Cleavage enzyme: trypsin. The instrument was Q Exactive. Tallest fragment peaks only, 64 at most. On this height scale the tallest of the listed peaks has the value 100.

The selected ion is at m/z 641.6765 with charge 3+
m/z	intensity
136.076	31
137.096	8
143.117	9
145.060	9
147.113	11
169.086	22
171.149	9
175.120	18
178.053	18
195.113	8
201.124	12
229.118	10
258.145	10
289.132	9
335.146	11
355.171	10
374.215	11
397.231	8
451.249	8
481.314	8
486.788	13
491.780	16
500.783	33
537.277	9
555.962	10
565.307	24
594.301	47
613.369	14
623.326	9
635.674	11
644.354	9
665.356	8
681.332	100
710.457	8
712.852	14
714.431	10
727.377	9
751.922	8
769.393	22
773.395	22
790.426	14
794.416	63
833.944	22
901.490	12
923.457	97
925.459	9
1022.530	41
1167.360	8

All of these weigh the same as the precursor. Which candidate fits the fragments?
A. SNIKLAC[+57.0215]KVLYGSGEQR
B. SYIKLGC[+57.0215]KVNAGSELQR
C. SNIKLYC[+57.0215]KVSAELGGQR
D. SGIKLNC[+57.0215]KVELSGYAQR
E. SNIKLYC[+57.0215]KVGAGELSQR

D, peptide SGIKLNC[+57.0215]KVELSGYAQR. For the b and y ions, the match counts are 1 for A, 1 for B, 1 for C, 19 for D and 1 for E.

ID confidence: confident
Peak labels: Imm-Y 136.076; b2 145.060; y1 175.120; internal-LS 201.124; internal-VE 229.118; b3 258.145; internal-C[+57.0215]K 289.132; y3 374.215; b8^2 451.249; b5-18 481.314; b9-18^2 491.780; b9^2 500.783; y4 537.277; y14^3 555.962; b10^2 565.307; y5 594.301; b6 613.369; prec-18^3 635.674; b12^2 665.356; y6 681.332; y12^2 712.852; y13^2 769.393; b7 773.395; y7 794.416; b8 901.490; y8 923.457; y9 1022.530